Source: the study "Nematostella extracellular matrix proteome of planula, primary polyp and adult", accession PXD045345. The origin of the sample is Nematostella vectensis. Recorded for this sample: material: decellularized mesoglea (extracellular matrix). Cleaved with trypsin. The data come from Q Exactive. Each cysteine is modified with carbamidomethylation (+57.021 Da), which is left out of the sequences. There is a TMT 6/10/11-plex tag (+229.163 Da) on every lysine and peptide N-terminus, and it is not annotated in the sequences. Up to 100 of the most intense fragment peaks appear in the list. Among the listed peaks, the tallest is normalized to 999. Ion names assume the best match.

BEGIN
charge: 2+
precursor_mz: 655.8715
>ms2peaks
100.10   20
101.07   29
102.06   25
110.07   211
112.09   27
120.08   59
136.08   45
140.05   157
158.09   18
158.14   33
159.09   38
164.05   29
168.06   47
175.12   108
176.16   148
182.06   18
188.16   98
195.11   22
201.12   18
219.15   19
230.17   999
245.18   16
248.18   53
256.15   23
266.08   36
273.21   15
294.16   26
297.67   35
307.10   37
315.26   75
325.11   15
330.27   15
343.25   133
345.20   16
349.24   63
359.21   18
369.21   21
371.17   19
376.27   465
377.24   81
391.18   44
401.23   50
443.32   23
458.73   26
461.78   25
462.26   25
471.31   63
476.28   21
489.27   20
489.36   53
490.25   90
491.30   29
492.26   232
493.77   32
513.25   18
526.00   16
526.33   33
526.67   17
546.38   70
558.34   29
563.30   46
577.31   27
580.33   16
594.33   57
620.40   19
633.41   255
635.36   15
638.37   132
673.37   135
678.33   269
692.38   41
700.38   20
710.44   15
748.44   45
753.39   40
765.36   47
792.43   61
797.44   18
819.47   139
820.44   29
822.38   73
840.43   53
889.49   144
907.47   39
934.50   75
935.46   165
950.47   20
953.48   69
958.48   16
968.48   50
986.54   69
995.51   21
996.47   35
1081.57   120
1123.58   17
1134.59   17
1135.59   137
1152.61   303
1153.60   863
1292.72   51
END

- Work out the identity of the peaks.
    376.27 y1 +K
  489.36 y2 +L
  546.38 y3 +G
  633.41 y4 +S
  748.44 y5 +D
  819.47 y6 +A
  934.50 y7 +D
  377.24 b1 +F
  492.26 b2 +D
  563.30 b3 +A
  678.33 b4 +D
  765.36 b5 +S
  822.38 b6 +G
  935.46 b7 +L
  349.24 a1
  907.47 a7
  120.08 imm. F
  230.17 tag ion

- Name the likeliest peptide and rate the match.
    FDADSGLK - 0.99

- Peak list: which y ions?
  y1, y2, y3, y4, y5, y6 and y7.

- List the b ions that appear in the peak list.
  b1, b2, b3, b4, b5, b6 and b7.

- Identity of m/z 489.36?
  The m/z 489.36 peak is y2, meaning the last 2 residues (LK), charge 1+.